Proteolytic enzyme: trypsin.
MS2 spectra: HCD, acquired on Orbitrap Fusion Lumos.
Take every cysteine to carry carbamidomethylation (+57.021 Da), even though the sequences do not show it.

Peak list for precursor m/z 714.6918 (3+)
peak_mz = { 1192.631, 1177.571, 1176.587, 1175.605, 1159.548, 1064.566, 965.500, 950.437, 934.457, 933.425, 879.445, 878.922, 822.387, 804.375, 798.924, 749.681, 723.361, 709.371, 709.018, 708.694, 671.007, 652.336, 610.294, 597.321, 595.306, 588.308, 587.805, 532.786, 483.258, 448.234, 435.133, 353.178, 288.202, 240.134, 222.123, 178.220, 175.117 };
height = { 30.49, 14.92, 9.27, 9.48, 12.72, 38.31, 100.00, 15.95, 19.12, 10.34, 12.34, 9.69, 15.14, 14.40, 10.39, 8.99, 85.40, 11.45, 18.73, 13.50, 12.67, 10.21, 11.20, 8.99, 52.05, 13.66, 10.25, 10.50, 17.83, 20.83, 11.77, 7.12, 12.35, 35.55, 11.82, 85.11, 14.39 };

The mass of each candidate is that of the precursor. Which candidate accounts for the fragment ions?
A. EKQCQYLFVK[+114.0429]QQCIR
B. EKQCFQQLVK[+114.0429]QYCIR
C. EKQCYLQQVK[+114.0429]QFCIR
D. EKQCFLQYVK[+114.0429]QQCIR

Pick C, EKQCYLQQVK[+114.0429]QFCIR.

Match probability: 99%
Fragment ions: 175.117 is y1 | 240.134 is b2-H2O | 288.202 is y2 | 448.234 is y3 | 483.258 is y6++ | 532.786 is y7++ | 588.308 is y8-NH3++ | 595.306 is y4 | 652.336 is y9-NH3++ | 708.694 is precursor-H2O+++ | 709.018 is precursor-NH3+++ | 723.361 is y5 | 798.924 is y11++ | 804.375 is b6-H2O | 822.387 is b6 | 878.922 is y12++ | 933.425 is b7-NH3 | 934.457 is y13-NH3++ | 950.437 is b7 | 965.500 is y6 | 1064.566 is y7 | 1159.548 is b9-H2O | 1175.605 is y8-NH3 | 1177.571 is b9 | 1192.631 is y8